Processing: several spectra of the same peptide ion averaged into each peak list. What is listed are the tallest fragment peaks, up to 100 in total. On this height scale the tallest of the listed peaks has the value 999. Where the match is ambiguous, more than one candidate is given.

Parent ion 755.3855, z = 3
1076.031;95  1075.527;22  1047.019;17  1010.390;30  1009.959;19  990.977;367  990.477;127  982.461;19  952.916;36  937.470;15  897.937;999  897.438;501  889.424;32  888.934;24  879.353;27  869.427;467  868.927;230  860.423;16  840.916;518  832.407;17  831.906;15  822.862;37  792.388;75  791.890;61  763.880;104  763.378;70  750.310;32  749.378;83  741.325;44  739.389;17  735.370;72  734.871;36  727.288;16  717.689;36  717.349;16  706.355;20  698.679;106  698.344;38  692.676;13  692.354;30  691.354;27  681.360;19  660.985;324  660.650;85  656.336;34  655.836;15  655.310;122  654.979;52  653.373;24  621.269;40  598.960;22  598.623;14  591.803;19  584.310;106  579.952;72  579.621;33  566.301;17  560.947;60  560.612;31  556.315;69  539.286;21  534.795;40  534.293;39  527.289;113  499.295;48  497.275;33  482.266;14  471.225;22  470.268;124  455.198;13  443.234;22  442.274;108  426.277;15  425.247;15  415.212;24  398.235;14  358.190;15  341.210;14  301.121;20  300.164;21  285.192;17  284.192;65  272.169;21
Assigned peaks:
497.28,y4
653.37,y5
534.29,y9²⁺
591.80,y10²⁺
656.34,y11²⁺
735.37,y13²⁺
763.88,y14²⁺
792.39,y15²⁺
840.92,y16²⁺
869.43,y17²⁺
897.94,y18²⁺
990.98,y19²⁺
660.99,y19³⁺
698.68,y20³⁺
1076.03,y21²⁺
717.69,y21³⁺
284.19,b3
470.27,b4
527.29,b5
584.31,b6
681.36,b7
937.47,y8-NH3
831.91,y16-H2O²⁺
832.41,y16-NH3²⁺
860.42,y17-H2O²⁺
888.93,y18-H2O²⁺
889.42,y18-NH3²⁺
982.46,y19-NH3²⁺
566.30,b6-H2O
442.27,a4
499.30,a5
556.32,a6
749.38,parent-H2O³⁺
272.17,int(LW-CO)
300.16,int(LW)
301.12,int(WGG)
415.21,int(ITAE)
285.19,b3 M+1
534.80,y9²⁺ M+1
Candidate peptides:
  IGLWGGPGGSAQ(deam)DITAERPPQR [secure, 98%]
Modifications: deamidation on Q12 | Calculated monoisotopic mass: 2263.1345 Da | Matched intensity: 67% | Cleavages seen: 14 of 21

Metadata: Taxon: Zea mays. Fragmentation method: CID.